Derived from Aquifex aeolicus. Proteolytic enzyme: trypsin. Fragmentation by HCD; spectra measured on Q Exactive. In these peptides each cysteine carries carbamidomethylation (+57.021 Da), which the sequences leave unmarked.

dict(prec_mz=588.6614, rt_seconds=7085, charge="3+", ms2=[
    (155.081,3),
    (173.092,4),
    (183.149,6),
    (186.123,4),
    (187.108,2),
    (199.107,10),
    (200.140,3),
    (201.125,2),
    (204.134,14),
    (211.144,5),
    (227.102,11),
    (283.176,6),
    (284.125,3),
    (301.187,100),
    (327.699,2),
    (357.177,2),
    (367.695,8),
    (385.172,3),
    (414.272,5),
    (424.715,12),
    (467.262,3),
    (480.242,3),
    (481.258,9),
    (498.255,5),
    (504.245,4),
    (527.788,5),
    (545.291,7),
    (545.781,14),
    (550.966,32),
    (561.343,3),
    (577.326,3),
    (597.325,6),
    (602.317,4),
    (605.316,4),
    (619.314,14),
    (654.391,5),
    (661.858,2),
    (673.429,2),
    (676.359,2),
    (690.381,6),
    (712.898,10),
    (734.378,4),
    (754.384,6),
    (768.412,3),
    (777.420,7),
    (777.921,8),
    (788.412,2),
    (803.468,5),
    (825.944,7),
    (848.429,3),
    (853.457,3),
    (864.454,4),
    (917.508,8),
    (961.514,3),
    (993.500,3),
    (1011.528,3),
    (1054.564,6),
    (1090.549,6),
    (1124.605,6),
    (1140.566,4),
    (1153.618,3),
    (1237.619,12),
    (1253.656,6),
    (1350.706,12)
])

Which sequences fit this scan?
IPEGTIVHNIEFIPGK
Match confidence: high, 99%

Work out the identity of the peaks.
204.134 = y_2, 301.187 = y_3, 414.272 = y_4, 561.343 = y_5, 690.381 = y_6, 803.468 = y_7, 917.508 = y_8, 1054.564 = y_9, 527.788 = y_9++, 577.326 = y_10++, 712.898 = y_13++, 777.420 = y_14++, 825.944 = y_15++, 550.966 = y_15+++, 211.144 = b_2, 498.255 = b_5, 961.514 = b_9, 481.258 = b_9++, 602.317 = b_11++, 1350.706 = b_12, 186.123 = y_2-H2O, 187.108 = y_2-NH3, 283.176 = y_3-H2O, 768.412 = y_14-H2O++, 480.242 = b_5-H2O, 183.149 = a_2, 155.081 = internal-PG, 199.107 = internal-PE-CO, 227.102 = internal-PE, 284.125 = internal-PEG, 357.177 = internal-NIE, 385.172 = internal-PEGT, 504.245 = internal-NIEF, 597.325 = internal-PEGTIV, 777.921 = y_14++ 13C